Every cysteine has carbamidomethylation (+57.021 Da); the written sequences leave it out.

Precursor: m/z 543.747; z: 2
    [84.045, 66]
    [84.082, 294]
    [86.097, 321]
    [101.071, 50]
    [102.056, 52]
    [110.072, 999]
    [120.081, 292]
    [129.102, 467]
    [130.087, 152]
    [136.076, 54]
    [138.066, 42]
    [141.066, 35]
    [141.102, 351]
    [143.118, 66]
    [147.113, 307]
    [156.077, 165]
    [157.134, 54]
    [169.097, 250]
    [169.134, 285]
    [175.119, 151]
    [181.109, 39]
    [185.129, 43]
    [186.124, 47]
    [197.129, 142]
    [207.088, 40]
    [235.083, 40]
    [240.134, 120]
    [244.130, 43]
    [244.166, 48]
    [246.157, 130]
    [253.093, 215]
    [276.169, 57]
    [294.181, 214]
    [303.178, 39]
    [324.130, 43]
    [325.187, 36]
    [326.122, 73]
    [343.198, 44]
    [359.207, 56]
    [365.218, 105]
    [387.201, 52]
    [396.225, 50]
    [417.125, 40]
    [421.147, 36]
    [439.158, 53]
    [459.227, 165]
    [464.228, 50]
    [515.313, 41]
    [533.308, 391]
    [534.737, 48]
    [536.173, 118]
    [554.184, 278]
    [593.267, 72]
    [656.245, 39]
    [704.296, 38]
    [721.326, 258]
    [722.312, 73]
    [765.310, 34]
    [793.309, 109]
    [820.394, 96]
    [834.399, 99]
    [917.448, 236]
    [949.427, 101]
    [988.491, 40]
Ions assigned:
y1 +K	147.11
y2 +F	294.18
y3 +A	365.22
y5 +PA	533.31
y8 +ADD	834.40
y9 +D	949.43
b2 +HD	253.09
b3 +A	324.13
b4 +D	439.16
b5 +D	554.18
b6^2+ +P	326.12
b8 +AA	793.31
y1-H2O	129.10
y1-NH3	130.09
y2-H2O	276.17
b2-H2O	235.08
b4-H2O	421.15
b5-H2O	536.17
p-H2O^2+	534.74
internal-PA-CO	141.10
internal-PA	169.10
internal-PAA	240.13
internal-PAAF	387.20
internal-DADD	417.13
immonium K-NH3	84.08
immonium H	110.07
immonium F	120.08
Putative IDs: {"HDADDPAAFK": "99%"}
Elemental formula: C47H67N13O17; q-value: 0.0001; Precursor neutral mass: 1085.479 Da

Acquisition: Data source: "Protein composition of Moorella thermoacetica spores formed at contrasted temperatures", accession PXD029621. Species of origin: Moorella thermoacetica ATCC 39073. Conditions of this sample: strain: ATCC 39073; material: spores; treatment: sporulation at 55 °C; medium: meat liver agar; extract: total spore protein extract. The protein sample was treated with trypsin for digestion. Fragment spectra were generated by HCD and measured on Exactive Plus.